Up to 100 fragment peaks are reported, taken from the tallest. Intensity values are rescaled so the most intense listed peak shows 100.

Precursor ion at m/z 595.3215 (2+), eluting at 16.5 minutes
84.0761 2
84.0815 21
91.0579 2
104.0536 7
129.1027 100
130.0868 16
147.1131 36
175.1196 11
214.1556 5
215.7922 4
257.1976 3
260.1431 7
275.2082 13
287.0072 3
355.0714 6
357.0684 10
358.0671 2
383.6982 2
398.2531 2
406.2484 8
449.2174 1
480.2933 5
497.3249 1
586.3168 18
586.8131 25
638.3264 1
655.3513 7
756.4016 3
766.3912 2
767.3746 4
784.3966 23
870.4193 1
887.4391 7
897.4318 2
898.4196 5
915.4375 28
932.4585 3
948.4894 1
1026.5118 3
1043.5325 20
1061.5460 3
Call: QIRQEEMKK
Confidence in the match: 99%
Other possibilities: none close
Mods: none
Molecular formula: C49H88N16O16S
Theoretical neutral mass: 1188.6285 Da
Precursor mass error: -0.0 ppm
Intensity explained: 86%
Cleavages seen: 6 of 8
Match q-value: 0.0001
Protein's organism: Mus musculus
Observed mass: 1188.628 Da
Stretches of unproven order: Q1-I2, Q4-E5
Ions assigned: 84.0815 is imm(K-NH3); 104.0536 is imm(M); 129.1027 is y1-H2O; 130.0868 is y1-NH3; 147.1131 is y1; 214.1556 is a2; 257.1976 is y2-H2O; 260.1431 is int(MK); 275.2082 is y2; 383.6982 is b6-H2O++; 398.2531 is b3; 406.2484 is y3; 449.2174 is b7-H2O++; 586.3168 is parent-H2O++; 586.8131 is parent-NH3++; 638.3264 is b5-NH3; 655.3513 is b5; 756.4016 is a6; 766.3912 is b6-H2O; 767.3746 is b6-NH3; 784.3966 is b6; 887.4391 is a7; 897.4318 is b7-H2O; 915.4375 is b7; 948.4894 is y7; 1026.5118 is b8-NH3; 1043.5325 is b8

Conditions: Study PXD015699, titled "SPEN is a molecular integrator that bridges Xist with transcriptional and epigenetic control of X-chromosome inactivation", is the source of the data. Organism: Mus musculus. Experimental condition: material: nuclear extract; extract: GFP-trap immunoprecipitate. Digest: trypsin. Instrument: Q Exactive HF-X (fragmentation by HCD).